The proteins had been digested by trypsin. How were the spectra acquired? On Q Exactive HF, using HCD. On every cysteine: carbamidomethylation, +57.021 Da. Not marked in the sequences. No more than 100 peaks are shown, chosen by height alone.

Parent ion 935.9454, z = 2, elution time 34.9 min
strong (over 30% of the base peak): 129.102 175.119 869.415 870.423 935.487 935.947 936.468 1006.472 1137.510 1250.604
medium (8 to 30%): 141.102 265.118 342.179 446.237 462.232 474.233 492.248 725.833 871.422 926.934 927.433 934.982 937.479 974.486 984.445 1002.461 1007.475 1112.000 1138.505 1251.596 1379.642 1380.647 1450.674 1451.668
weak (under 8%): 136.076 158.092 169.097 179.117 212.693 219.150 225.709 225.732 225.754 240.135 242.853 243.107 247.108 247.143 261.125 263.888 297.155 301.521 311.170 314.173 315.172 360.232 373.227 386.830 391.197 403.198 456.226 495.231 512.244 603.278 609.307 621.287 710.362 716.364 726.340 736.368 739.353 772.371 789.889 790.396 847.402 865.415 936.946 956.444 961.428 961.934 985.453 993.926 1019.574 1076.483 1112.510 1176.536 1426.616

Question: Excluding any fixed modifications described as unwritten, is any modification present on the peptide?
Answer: The answer is no.

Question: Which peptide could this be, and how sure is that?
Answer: {"EYKAELMHPYYAAER": "almost certain"}

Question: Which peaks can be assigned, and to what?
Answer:
Y immonium	136.076
y1-NH3	158.092
y1	175.119
PY internal	261.125
a2	265.118
AEL internal	314.173
b3-H2O	403.198
y4	446.237
b4-H2O	474.233
b4	492.248
y8-NH3^2+	495.231
b5-H2O	603.278
y5	609.307
b5	621.287
b6-H2O	716.364
y12^2+	725.833
y12^2+ M+1	726.340
y6	772.371
y13^2+	789.889
y13^2+ M+1	790.396
b7-H2O	847.402
b7	865.415
y7	869.415
y7 M+1	870.423
y7 M+2	871.422
p-H2O^2+	926.934
p-H2O^2+ M+1	927.433
p^2+	935.947
b8-H2O	984.445
b8-H2O M+1	985.453
b8	1002.461
y8	1006.472
y8 M+1	1007.475
y9	1137.510
y9 M+1	1138.505
y10	1250.604
y11	1379.642
y11 M+1	1380.647
y12	1450.674
y12 M+1	1451.668

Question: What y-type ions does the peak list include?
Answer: y1, y4, y5, y6, y7, y8, y9, y10, y11, y12 and y13.

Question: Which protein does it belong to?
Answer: Acyl-CoA carboxylase subunit beta (OGH68_26200, A0ABY6IC74), residues 473 to 487; number of other genes with the same peptide: 1.

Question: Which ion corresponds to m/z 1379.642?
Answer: The signal at m/z 1379.642 corresponds to y11, namely the last 11 residues (ELMHPYYAAER), charge 1+.